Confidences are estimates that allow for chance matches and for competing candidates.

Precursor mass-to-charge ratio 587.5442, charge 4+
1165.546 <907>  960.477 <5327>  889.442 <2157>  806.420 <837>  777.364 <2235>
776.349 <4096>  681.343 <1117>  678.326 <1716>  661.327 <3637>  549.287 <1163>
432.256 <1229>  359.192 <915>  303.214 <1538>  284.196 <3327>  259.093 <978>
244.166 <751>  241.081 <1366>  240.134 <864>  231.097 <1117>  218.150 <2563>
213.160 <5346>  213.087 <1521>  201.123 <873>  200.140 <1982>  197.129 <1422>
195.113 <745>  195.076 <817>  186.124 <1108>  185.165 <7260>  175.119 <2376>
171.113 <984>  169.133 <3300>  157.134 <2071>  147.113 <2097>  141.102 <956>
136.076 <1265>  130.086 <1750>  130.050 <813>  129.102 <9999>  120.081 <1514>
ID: EEAKKEEAAPVEETKETTEAK (fairly high, 90%)
Formula: C98H163N25O41
Error: +1.6 ppm
Explained intensity: 33%
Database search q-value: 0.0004
Protein: Conserved lysine-rich protein, putative (NFIA_103820, A1CW92)
Neutral mass: 2346.148 Da
Residues whose order the peaks leave open: A3-A9, P10-V11, E12-T14, T17-E19
Interpreted peaks: 129.102: y1-H2O, 218.150: y2, 147.113: y1, 200.140: y2-H2O, 130.086: y1-NH3, 678.326: y6, 241.081: b2-H2O, 549.287: y5, 231.097: a2, 681.343: y12 2+, 259.093: b2, 1165.546: y10, 201.123: y2-NH3, 806.420: y7

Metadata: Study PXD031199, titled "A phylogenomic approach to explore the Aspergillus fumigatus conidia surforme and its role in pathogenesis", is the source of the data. Sample details: material: conidial surface peptides (trypsin shaving); medium: potato dextrose agar. Enzyme used for proteolysis: trypsin. Spectra from Q Exactive HF.